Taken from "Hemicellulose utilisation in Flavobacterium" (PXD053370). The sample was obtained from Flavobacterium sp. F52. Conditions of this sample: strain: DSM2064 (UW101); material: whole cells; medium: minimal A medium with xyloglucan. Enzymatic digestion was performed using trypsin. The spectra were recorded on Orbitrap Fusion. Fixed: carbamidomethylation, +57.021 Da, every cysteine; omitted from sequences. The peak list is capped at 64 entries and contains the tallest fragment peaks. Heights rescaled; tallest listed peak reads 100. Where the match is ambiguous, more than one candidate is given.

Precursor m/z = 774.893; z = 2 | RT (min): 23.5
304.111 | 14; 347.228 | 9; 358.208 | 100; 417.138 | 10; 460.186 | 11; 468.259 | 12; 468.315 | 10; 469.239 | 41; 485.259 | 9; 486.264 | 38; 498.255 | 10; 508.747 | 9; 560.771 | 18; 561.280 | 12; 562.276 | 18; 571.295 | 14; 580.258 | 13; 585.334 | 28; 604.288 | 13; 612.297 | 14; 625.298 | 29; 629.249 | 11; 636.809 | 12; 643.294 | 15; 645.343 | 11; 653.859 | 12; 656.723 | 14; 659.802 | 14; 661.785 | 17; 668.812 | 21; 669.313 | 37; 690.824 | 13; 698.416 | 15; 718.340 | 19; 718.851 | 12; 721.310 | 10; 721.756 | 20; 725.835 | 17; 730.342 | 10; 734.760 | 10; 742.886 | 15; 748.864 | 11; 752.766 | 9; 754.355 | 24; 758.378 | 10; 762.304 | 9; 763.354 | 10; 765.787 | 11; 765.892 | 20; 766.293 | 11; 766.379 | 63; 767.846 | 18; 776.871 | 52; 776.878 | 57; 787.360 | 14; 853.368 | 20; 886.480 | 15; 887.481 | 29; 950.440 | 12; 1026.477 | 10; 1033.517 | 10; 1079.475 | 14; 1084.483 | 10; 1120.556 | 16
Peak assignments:
  358.208 y3 +PNK
  486.264 y4 +Q
  585.334 y5 +V
  698.416 y6 +I
  886.480 y8 +GM
  1033.517 y9 +M(+15.99)
  1120.556 y10 +S
  560.771 y10(2+)
  625.298 y11(2+) +E
  668.812 y12(2+) +S
  718.340 y13(2+) +V
  468.259 y4-H2O
  469.239 y4-NH3
  508.747 y9-NH3(2+)
  659.802 y12-H2O(2+)
  498.255 b5-H2O
  787.360 b8-CH4SO
  742.886 precursor-CH4SO(2+)
  765.892 precursor-H2O(2+)
  766.379 precursor-NH3(2+)
  304.111 int. SES
Best hit: LVSESM(+15.99)GMIVQPNK
Confidence in the match: 0.98
Backbone bonds with an ion: 10 of 13
Precursor neutral mass: 1547.771 Da